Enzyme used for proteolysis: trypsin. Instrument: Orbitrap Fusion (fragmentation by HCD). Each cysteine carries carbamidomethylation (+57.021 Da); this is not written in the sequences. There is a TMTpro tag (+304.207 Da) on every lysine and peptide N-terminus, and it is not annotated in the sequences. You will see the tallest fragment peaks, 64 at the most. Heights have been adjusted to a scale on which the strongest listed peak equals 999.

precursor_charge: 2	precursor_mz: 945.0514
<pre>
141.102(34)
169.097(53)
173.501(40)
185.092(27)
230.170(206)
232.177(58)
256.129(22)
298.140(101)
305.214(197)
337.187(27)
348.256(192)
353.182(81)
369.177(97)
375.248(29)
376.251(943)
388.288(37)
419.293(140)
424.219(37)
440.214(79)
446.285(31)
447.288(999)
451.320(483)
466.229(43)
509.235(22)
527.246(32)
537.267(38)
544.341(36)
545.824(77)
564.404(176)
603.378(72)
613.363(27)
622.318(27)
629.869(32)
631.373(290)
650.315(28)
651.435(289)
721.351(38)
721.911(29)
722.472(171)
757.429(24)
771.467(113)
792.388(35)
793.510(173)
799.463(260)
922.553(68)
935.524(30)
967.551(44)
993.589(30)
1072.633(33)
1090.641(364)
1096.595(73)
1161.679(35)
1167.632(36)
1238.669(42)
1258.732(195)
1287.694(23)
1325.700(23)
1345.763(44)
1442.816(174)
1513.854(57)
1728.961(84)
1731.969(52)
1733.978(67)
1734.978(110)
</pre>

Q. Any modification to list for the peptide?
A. No, there is none to report.

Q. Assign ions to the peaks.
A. 451.320: y1+ +K; 564.404: y2+ +L; 651.435: y3+ +S; 722.472: y4+ +A; 793.510: y5+ +A; 922.553: y6+ +E; 993.589: y7+ +A; 1090.641: y8+ +P; 545.824: y8++; 1161.679: y9+ +A; 1258.732: y10+ +P; 629.869: y10++; 1345.763: y11+ +S; 1442.816: y12+ +P; 721.911: y12++; 1513.854: y13+ +A; 757.429: y13++; 376.251: b1+ +A; 447.288: b2+ +A; 544.341: b3+ +P; 631.373: b4+ +S; 799.463: b6+ +PA; 967.551: b8+ +PA; 1096.595: b9+ +E; 1167.632: b10+ +A; 1238.669: b11+ +A; 1325.700: b12+ +S; 1072.633: y8-H2O+; 613.363: b4-H2O+; 348.256: a1+; 419.293: a2+; 603.378: a4+; 771.467: a6+; 141.102: AP-CO internal; 169.097: AP internal; 185.092: PS internal; 256.129: APS internal; 298.140: PAE internal; 337.187: PAPA internal; 353.182: APSP internal; 369.177: APAE internal; 440.214: PAEAA internal; 466.229: PAPAE internal; 527.246: PAEAAS internal; 537.267: PAPAEA internal; 305.214: intact tag

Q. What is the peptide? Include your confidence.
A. AAPSPAPAEAASLK - 99%

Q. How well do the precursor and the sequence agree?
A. -1.7 ppm, based on a calculated m/z of 945.0530.

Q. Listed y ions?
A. y1, y2, y3, y4, y5, y6, y7, y8, y9, y10, y11, y12 and y13.

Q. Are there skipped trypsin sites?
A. No site was missed.

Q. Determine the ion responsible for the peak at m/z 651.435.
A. The peak at m/z 651.435 belongs to y3+, i.e. the last 3 residues (SLK), charge 1+.